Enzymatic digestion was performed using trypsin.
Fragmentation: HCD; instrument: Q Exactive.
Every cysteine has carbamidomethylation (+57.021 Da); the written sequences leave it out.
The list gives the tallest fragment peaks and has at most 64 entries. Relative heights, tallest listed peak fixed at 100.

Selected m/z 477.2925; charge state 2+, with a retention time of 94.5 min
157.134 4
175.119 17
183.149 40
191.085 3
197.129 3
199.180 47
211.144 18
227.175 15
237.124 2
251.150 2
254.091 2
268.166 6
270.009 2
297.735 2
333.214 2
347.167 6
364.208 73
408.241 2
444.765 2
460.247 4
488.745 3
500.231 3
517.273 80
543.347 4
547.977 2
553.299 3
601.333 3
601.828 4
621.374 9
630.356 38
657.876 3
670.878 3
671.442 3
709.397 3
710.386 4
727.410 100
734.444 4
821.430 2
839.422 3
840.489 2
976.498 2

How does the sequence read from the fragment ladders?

The precursor appears at m/z 477.2925 with charge 2+; its neutral mass is 952.570 Da.

y-ion series, C-terminus onward, starting at 19.018 (water plus a proton):
y1 175.119: +156.101 = R
y3 347.167: +172.048 = a gap that may be D + G (this step gives no order)
y4 460.247: +113.080 = L/I
y5 517.273: +57.026 = G
y6 630.356: +113.083 = L/I
y7 727.410: +97.054 = P
y8 840.489: +113.079 = L/I
Spacing between the final y ion and MH+: 113.09 = L/I

What the steps support is LLPLGL[172.048]R; they leave the rest open. Any L could be I.

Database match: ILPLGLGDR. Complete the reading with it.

Gap 172.048 -> GD (172.048)
Calculated mass 952.571 Da; observed 952.570 Da.

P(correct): 0.99
Ion assignments: {"y7": 727.410, "y5": 517.273, "y7^2+": 364.208, "a2": 199.180, "int LP-CO": 183.149, "y6": 630.356, "int LP": 211.144, "y1": 175.119, "b2": 227.175, "y3": 347.167, "int PLG": 268.166, "y7-NH3": 710.386, "y4": 460.247, "int PLGLGD": 553.299, "y7-H2O": 709.397, "y8": 840.489}